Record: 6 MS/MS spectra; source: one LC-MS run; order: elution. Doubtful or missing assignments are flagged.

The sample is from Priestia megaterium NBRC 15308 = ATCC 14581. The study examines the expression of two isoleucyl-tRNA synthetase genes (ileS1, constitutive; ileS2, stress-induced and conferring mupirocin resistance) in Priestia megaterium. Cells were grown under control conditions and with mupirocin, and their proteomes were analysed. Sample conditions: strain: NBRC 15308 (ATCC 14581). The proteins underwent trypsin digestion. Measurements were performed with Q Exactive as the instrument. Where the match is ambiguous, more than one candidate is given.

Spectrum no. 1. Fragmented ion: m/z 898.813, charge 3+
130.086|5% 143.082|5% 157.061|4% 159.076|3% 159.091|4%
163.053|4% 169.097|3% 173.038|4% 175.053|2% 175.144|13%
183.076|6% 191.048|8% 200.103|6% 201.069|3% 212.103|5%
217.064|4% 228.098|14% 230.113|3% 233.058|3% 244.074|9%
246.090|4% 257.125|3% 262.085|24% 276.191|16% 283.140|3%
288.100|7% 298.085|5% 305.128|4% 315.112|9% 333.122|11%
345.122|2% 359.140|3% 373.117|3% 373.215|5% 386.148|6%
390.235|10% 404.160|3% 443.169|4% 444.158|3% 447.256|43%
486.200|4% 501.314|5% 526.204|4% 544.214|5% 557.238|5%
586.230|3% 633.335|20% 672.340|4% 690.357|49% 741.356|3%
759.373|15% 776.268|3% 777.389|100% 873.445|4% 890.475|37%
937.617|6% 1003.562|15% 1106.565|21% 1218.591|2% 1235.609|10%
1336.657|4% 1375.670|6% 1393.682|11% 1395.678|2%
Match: AQGIQAEAAGVEATTNMNPILIKPTR
Reliability: tentative, 60%
Annotated peaks:
130.086|5% [?] 143.082|5% [?] 157.061|4% [?] 159.076|3% [?] 159.091|4% [?]
163.053|4% [?] 169.097|3% [?] 173.038|4% [?] 175.053|2% [?] 175.144|13% [?]
183.076|6% [b2-NH3] 191.048|8% [?] 200.103|6% [b2] 201.069|3% [?] 212.103|5% [?]
217.064|4% [?] 228.098|14% [?] 230.113|3% [?] 233.058|3% [?] 244.074|9% [?]
246.090|4% [?] 257.125|3% [b3] 262.085|24% [?] 276.191|16% [?] 283.140|3% [?]
288.100|7% [?] 298.085|5% [?] 305.128|4% [?] 315.112|9% [?] 333.122|11% [?]
345.122|2% [?] 359.140|3% [?] 373.117|3% [?] 373.215|5% [y3] 386.148|6% [?]
390.235|10% [?] 404.160|3% [?] 443.169|4% [?] 444.158|3% [?] 447.256|43% [?]
486.200|4% [?] 501.314|5% [y4] 526.204|4% [?] 544.214|5% [?] 557.238|5% [?]
586.230|3% [?] 633.335|20% [?] 672.340|4% [?] 690.357|49% [?] 741.356|3% [?]
759.373|15% [?] 776.268|3% [?] 777.389|100% [?] 873.445|4% [?] 890.475|37% [?]
937.617|6% [y8] 1003.562|15% [?] 1106.565|21% [?] 1218.591|2% [?] 1235.609|10% [?]
1336.657|4% [?] 1375.670|6% [?] 1393.682|11% [?] 1395.678|2% [?]

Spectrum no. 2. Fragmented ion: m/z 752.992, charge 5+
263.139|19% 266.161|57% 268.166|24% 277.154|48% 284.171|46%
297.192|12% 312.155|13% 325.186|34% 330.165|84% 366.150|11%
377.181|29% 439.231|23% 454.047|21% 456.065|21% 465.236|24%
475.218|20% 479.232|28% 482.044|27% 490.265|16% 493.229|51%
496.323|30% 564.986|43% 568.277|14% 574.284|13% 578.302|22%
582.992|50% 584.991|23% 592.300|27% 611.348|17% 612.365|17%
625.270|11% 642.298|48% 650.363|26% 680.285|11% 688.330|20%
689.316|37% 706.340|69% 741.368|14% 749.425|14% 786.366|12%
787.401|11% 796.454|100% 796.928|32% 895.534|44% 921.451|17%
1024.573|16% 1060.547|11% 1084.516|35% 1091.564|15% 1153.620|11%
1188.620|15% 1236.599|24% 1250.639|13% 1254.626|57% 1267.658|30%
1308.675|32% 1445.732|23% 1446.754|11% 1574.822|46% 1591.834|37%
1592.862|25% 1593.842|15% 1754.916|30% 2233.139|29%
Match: SELYVNPIGLGTNAVGGHNLYPNLNEEVGKDLVHK
Reliability: fairly confident, 90%
Annotated peaks:
263.139|19% [YV internal] 266.161|57% [y7 3+] 268.166|24% [PIG internal] 277.154|48% [LY internal] 284.171|46% [y2]
297.192|12% [?] 312.155|13% [b3-H2O] 325.186|34% [NPI internal] 330.165|84% [b3] 366.150|11% [GGHN internal]
377.181|29% [YVN internal] 439.231|23% [PNLN internal] 454.047|21% [?] 456.065|21% [?] 465.236|24% [a4]
475.218|20% [b4-H2O] 479.232|28% [?] 482.044|27% [?] 490.265|16% [LYVN internal] 493.229|51% [b4]
496.323|30% [y4] 564.986|43% [?] 568.277|14% [?] 574.284|13% [b5-H2O] 578.302|22% [?]
582.992|50% [?] 584.991|23% [?] 592.300|27% [b5] 611.348|17% [y5] 612.365|17% [?]
625.270|11% [?] 642.298|48% [?] 650.363|26% [?] 680.285|11% [?] 688.330|20% [b6-H2O]
689.316|37% [b6-NH3] 706.340|69% [b6] 741.368|14% [?] 749.425|14% [?] 786.366|12% [b7-NH3]
787.401|11% [?] 796.454|100% [y7] 796.928|32% [?] 895.534|44% [y8] 921.451|17% [?]
1024.573|16% [y9] 1060.547|11% [?] 1084.516|35% [?] 1091.564|15% [?] 1153.620|11% [y10]
1188.620|15% [?] 1236.599|24% [?] 1250.639|13% [y11-NH3] 1254.626|57% [?] 1267.658|30% [y11]
1308.675|32% [?] 1445.732|23% [?] 1446.754|11% [?] 1574.822|46% [y14-NH3] 1591.834|37% [y14]
1592.862|25% [?] 1593.842|15% [?] 1754.916|30% [y15] 2233.139|29% [y20]

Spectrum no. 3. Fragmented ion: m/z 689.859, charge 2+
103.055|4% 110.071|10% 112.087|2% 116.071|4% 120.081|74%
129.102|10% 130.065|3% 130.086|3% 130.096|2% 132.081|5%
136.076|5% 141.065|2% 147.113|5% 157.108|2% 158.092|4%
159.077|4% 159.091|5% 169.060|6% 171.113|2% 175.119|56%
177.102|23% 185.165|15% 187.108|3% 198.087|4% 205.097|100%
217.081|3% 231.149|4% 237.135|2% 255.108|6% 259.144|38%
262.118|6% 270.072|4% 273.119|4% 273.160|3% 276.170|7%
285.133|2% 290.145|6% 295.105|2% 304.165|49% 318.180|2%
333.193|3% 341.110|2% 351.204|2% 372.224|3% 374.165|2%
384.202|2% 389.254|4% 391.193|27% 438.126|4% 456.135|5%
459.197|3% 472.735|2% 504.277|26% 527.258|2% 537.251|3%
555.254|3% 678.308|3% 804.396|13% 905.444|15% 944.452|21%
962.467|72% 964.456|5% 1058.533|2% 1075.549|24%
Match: FGVIGTNWITDR
Reliability: confident, 99%
Annotated peaks:
103.055|4% [?] 110.071|10% [?] 112.087|2% [Imm-R-NH3] 116.071|4% [?] 120.081|74% [Imm-F]
129.102|10% [?] 130.065|3% [?] 130.086|3% [?] 130.096|2% [?] 132.081|5% [?]
136.076|5% [?] 141.065|2% [GT-H2O internal] 147.113|5% [?] 157.108|2% [y1-H2O] 158.092|4% [y1-NH3]
159.077|4% [GT internal] 159.091|5% [Imm-W] 169.060|6% [?] 171.113|2% [IG internal] 175.119|56% [y1]
177.102|23% [a2] 185.165|15% [?] 187.108|3% [?] 198.087|4% [?] 205.097|100% [b2]
217.081|3% [TD internal] 231.149|4% [?] 237.135|2% [?] 255.108|6% [?] 259.144|38% [?]
262.118|6% [?] 270.072|4% [?] 273.119|4% [y2-NH3] 273.160|3% [?] 276.170|7% [a3]
285.133|2% [?] 290.145|6% [y2] 295.105|2% [?] 304.165|49% [b3] 318.180|2% [?]
333.193|3% [?] 341.110|2% [?] 351.204|2% [?] 372.224|3% [?] 374.165|2% [y3-NH3]
384.202|2% [?] 389.254|4% [?] 391.193|27% [y3] 438.126|4% [?] 456.135|5% [?]
459.197|3% [GTNW internal] 472.735|2% [y8-H2O 2+] 504.277|26% [y4] 527.258|2% [?] 537.251|3% [?]
555.254|3% [?] 678.308|3% [?] 804.396|13% [y6] 905.444|15% [y7] 944.452|21% [y8-H2O]
962.467|72% [y8] 964.456|5% [?] 1058.533|2% [y9-NH3] 1075.549|24% [y9]

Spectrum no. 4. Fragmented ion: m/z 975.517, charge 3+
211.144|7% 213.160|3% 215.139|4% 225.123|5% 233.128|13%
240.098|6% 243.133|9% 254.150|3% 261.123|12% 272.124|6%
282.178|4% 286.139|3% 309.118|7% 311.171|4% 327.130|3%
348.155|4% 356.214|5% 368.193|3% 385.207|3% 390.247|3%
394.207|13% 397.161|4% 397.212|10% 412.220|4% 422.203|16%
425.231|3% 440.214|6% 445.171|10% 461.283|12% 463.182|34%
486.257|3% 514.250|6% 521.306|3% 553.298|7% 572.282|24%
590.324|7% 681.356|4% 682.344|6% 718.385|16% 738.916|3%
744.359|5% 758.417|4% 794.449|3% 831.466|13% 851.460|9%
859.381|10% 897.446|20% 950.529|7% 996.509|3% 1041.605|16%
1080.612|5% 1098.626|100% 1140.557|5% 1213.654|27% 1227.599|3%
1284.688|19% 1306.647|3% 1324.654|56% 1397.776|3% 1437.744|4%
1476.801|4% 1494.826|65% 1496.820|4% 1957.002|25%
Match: QGASILELGVPYSDPLADGPIIQEASKR
Reliability: fairly confident, 90%
Annotated peaks:
211.144|7% [PL internal] 213.160|3% [?] 215.139|4% [LE-CO internal] 225.123|5% [LE-H2O internal] 233.128|13% [PY-CO internal]
240.098|6% [b3-NH3] 243.133|9% [LE internal] 254.150|3% [GVP internal] 261.123|12% [PY internal] 272.124|6% [?]
282.178|4% [?] 286.139|3% [?] 309.118|7% [?] 311.171|4% [?] 327.130|3% [b4-NH3]
348.155|4% [PYS internal] 356.214|5% [?] 368.193|3% [?] 385.207|3% [?] 390.247|3% [y3]
394.207|13% [?] 397.161|4% [?] 397.212|10% [?] 412.220|4% [?] 422.203|16% [?]
425.231|3% [?] 440.214|6% [b5-NH3] 445.171|10% [?] 461.283|12% [y4] 463.182|34% [PYSD internal]
486.257|3% [?] 514.250|6% [?] 521.306|3% [y9 2+] 553.298|7% [b6-NH3] 572.282|24% [?]
590.324|7% [y5] 681.356|4% [b7-H2O] 682.344|6% [b7-NH3] 718.385|16% [y6] 738.916|3% [y14-H2O 2+]
744.359|5% [?] 758.417|4% [?] 794.449|3% [?] 831.466|13% [y7] 851.460|9% [b9-H2O]
859.381|10% [?] 897.446|20% [?] 950.529|7% [b10-H2O] 996.509|3% [?] 1041.605|16% [y9]
1080.612|5% [y10-H2O] 1098.626|100% [y10] 1140.557|5% [?] 1213.654|27% [y11] 1227.599|3% [?]
1284.688|19% [y12] 1306.647|3% [?] 1324.654|56% [?] 1397.776|3% [y13] 1437.744|4% [?]
1476.801|4% [?] 1494.826|65% [y14] 1496.820|4% [?] 1957.002|25% [y18]

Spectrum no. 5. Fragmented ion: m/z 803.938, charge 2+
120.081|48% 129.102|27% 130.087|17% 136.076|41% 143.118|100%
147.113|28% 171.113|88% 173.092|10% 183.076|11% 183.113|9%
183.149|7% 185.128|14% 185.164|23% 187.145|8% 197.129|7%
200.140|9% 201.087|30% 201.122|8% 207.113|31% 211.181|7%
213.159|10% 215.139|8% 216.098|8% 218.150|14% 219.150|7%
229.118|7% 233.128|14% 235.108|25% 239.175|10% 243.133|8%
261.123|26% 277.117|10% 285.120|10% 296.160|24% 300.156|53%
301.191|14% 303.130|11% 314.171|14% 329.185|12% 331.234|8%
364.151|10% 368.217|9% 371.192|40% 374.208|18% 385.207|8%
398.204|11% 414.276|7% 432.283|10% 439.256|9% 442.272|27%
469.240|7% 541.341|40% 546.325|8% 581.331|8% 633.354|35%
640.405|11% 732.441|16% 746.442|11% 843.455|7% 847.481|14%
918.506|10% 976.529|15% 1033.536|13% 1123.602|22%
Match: AVEALFETISNTLAK
Reliability: confident, 99%
Annotated peaks:
120.081|48% [Imm-F] 129.102|27% [y1-H2O] 130.087|17% [y1-NH3] 136.076|41% [?] 143.118|100% [a2]
147.113|28% [y1] 171.113|88% [b2] 173.092|10% [EA-CO internal] 183.076|11% [EA-H2O internal] 183.113|9% [?]
183.149|7% [?] 185.128|14% [AL internal] 185.164|23% [?] 187.145|8% [TI-CO internal] 197.129|7% [TI-H2O internal]
200.140|9% [y2-H2O] 201.087|30% [EA internal] 201.122|8% [y2-NH3] 207.113|31% [?] 211.181|7% [?]
213.159|10% [?] 215.139|8% [TI internal] 216.098|8% [NT internal] 218.150|14% [y2] 219.150|7% [?]
229.118|7% [VE internal] 233.128|14% [?] 235.108|25% [?] 239.175|10% [?] 243.133|8% [?]
261.123|26% [?] 277.117|10% [FE internal] 285.120|10% [SNT-H2O internal] 296.160|24% [EAL-H2O internal] 300.156|53% [b3]
301.191|14% [?] 303.130|11% [SNT internal] 314.171|14% [EAL internal] 329.185|12% [?] 331.234|8% [y3]
364.151|10% [?] 368.217|9% [?] 371.192|40% [b4] 374.208|18% [?] 385.207|8% [?]
398.204|11% [?] 414.276|7% [?] 432.283|10% [y4] 439.256|9% [?] 442.272|27% [?]
469.240|7% [?] 541.341|40% [?] 546.325|8% [y5] 581.331|8% [?] 633.354|35% [y6]
640.405|11% [?] 732.441|16% [?] 746.442|11% [y7] 843.455|7% [?] 847.481|14% [y8]
918.506|10% [?] 976.529|15% [y9] 1033.536|13% [?] 1123.602|22% [y10]
Likely co-fragmented peptide: AYELVDADMLSIIR (2+, m/z 804.92): 235.108 (b2), 364.151 (b3), 732.441 (y6), 918.506 (y8), 1033.536 (y9)

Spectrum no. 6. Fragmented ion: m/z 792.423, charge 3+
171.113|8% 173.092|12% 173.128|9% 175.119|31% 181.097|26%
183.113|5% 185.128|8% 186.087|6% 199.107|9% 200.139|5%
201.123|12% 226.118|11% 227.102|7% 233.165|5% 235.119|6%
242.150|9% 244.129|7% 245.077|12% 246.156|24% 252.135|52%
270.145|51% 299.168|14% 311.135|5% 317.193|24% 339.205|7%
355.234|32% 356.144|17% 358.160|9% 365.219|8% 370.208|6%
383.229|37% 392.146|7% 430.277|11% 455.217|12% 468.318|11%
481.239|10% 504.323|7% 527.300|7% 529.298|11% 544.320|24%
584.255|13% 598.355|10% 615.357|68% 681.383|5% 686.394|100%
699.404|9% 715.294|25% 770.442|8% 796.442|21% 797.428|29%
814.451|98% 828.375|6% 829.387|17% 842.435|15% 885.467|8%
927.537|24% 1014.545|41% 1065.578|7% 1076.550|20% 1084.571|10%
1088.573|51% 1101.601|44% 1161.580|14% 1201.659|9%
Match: TADKLGLADEFLSSLQAANIAAR
Reliability: confident, 99%
Annotated peaks:
171.113|8% [LG internal] 173.092|12% [b2] 173.128|9% [LS-CO internal] 175.119|31% [y1] 181.097|26% [?]
183.113|5% [LS-H2O internal] 185.128|8% [LA internal] 186.087|6% [AN internal] 199.107|9% [?] 200.139|5% [?]
201.123|12% [LS internal] 226.118|11% [?] 227.102|7% [?] 233.165|5% [?] 235.119|6% [?]
242.150|9% [LQ internal] 244.129|7% [DK internal] 245.077|12% [DE internal] 246.156|24% [y2] 252.135|52% [?]
270.145|51% [?] 299.168|14% [?] 311.135|5% [?] 317.193|24% [y3] 339.205|7% [?]
355.234|32% [LGLA internal] 356.144|17% [?] 358.160|9% [?] 365.219|8% [?] 370.208|6% [AANI internal]
383.229|37% [?] 392.146|7% [DEF internal] 430.277|11% [y4] 455.217|12% [?] 468.318|11% [?]
481.239|10% [?] 504.323|7% [?] 527.300|7% [?] 529.298|11% [b5] 544.320|24% [y5]
584.255|13% [?] 598.355|10% [?] 615.357|68% [y6] 681.383|5% [y13 2+] 686.394|100% [y7]
699.404|9% [b7] 715.294|25% [?] 770.442|8% [b8] 796.442|21% [?] 797.428|29% [y8-NH3]
814.451|98% [y8] 828.375|6% [?] 829.387|17% [?] 842.435|15% [?] 885.467|8% [b9]
927.537|24% [y9] 1014.545|41% [?] 1065.578|7% [?] 1076.550|20% [?] 1084.571|10% [y11-NH3]
1088.573|51% [?] 1101.601|44% [y11] 1161.580|14% [b11] 1201.659|9% [?]